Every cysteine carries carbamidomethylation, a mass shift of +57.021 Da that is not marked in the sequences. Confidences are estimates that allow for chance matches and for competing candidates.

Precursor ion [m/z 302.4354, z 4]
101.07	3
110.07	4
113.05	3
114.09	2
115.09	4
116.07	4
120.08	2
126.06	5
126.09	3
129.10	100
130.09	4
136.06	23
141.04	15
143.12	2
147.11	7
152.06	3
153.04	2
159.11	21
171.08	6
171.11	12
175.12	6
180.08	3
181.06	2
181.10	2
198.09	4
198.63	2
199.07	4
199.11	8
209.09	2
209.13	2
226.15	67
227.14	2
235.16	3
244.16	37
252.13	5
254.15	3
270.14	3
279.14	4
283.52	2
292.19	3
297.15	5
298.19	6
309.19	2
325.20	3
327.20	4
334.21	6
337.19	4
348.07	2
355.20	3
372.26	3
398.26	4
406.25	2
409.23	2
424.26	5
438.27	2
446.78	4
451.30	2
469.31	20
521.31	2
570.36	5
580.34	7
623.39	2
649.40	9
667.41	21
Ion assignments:
- a1+, 101.07
- y1-H2O+, 129.10
- y1-NH3+, 130.09
- y1+, 147.11
- b2-H2O+, 198.09
- b2-NH3+, 199.07
- y2-H2O+, 226.15
- y2-NH3+, 227.14
- y4++, 235.16
- y2+, 244.16
- b3-H2O+, 297.15
- y8+++, 298.19
- internal KPT-H2O, 309.19
- y6-H2O++, 325.20
- internal KPT, 327.20
- y6++, 334.21
- y3+, 372.26
- y7++, 398.26
- b8-H2O++, 409.23
- internal PKPT, 424.26
- y8-NH3++, 438.27
- y8++, 446.78
- y4-H2O+, 451.30
- y4+, 469.31
- internal PKPTP, 521.31
- y5+, 570.36
- y6-H2O+, 649.40
- y6+, 667.41
Ranking:
#1 QSVPKPTPKPK [almost certain, 99%]
Mods: none; Elemental formula: C55H95N15O15; Monoisotopic mass: 1205.7132 Da; Share of listed intensity explained: 65%; Cleavages seen: 8 of 10; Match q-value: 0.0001; Source protein: RNA polymerase II degradation factor 1 (NCU07282, Q7S985); Protein positions: 241-251

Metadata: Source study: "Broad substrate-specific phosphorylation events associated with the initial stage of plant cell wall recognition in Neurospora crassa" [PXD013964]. The sample was obtained from Neurospora crassa. Recorded for this sample: strain: FGSC 2489; genotype: wild type; medium: Vogel's salts, pre-grown on 2% sucrose; treatment: glucomannodextrins; dose: 2 mM; time: 2 minute. The protein sample was treated with trypsin for digestion. MS/MS acquired on Q Exactive.